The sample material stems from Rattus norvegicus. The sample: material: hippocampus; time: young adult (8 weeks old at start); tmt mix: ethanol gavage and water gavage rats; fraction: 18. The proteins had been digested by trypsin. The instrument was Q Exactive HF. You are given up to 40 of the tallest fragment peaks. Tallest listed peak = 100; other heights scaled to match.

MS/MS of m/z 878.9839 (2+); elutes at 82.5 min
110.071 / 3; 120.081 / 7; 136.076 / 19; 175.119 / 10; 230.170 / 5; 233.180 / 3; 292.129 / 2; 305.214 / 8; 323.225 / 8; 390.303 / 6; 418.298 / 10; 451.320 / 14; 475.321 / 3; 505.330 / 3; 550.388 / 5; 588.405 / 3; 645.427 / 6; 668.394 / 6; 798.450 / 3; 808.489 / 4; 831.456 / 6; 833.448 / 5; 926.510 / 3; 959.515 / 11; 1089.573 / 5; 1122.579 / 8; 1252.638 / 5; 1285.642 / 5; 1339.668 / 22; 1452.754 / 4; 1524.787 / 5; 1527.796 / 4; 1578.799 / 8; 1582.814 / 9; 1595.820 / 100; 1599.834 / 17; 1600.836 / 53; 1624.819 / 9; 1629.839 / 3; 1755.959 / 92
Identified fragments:
- y1 +R, 175.119
- y6, 798.450
- y7 +Q, 926.510
- y8 +Y, 1089.573
- y9 +Y, 1252.638
- y10 +S, 1339.668
- b1 +(tmtpro)-I, 418.298
- b2 +S, 505.330
- b3 +Y, 668.394
- b4 +Y, 831.456
- b5 +Q, 959.515
- b6 +Y, 1122.579
- b7 +Y, 1285.642
- a1, 390.303
- imm. Y, 136.076
- intact tag, 305.214
Match: (tmtpro)-ISYYQYYLIAR (99%)
Modifications: a TMTpro tag on the N-terminus; Elemental formula: C79[13C]7H126N16[15N]2O21; Mass error: +0.7 ppm; Share of listed intensity explained: 26%; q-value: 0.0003; Species: Rattus norvegicus; Neutral mass: 1755.953 Da; Stretches of unproven order: L8-A10